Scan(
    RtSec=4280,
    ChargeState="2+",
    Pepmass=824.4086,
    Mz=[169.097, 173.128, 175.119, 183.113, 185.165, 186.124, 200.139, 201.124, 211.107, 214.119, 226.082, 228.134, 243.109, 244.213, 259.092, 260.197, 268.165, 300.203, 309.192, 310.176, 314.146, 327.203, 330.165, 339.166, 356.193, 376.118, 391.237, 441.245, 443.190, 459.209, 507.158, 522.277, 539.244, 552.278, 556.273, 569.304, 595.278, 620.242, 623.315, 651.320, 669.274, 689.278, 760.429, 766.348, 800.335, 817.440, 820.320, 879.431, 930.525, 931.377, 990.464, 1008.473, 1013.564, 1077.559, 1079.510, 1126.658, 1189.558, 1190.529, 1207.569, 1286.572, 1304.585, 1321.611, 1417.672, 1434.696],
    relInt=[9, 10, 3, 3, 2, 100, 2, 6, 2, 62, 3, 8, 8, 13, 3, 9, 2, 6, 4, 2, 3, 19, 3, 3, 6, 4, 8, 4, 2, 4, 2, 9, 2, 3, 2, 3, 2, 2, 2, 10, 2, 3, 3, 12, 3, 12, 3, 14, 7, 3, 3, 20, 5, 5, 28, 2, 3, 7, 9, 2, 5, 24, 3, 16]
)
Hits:
1. NVLNQAELDEMMIK | 99%
Formula: C69H118N18O24S2
Calculated mass: 1646.8008 Da
Precursor mass error: +1.1 ppm
Share of listed intensity explained: 75%
Bonds covered: 11 of 13
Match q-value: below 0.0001
Protein match: Enolase 1 (ENO, P51555)
Location: 81-94
Measured neutral mass: 1646.803 Da
Peak identities: 186.124 is a2; 200.139 is LN-CO internal; 214.119 is b2; 228.134 is LN internal; 243.109 is NQ internal; 260.197 is y2; 309.192 is b3-H2O; 310.176 is b3-NH3; 314.146 is NQA internal; 327.203 is b3; 356.193 is LNQ internal; 376.118 is DEM internal; 391.237 is y3; 441.245 is b4; 443.190 is NQAE internal; 507.158 is DEMM internal; 522.277 is y4; 552.278 is b5-NH3; 569.304 is b5; 595.278 is y10-H2O++; 623.315 is b6-NH3; 651.320 is y5; 766.348 is y6; 879.431 is y7; 990.464 is y8-H2O; 1008.473 is y8; 1079.510 is y9; 1189.558 is y10-H2O; 1207.569 is y10; 1304.585 is y11-NH3; 1321.611 is y11; 1417.672 is y12-NH3; 1434.696 is y12

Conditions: The sample was obtained from Entamoeba histolytica HM-1:IMSS. Sample details: strain: HM-1:IMSS; material: trophozoites; genotype: empty vector (pEhEx-HA mock); treatment: DSP crosslinking; medium: BIS medium; extract: anti-HA co-immunoprecipitation eluate. Protease: trypsin. The instrument in this experiment was Orbitrap Fusion Lumos.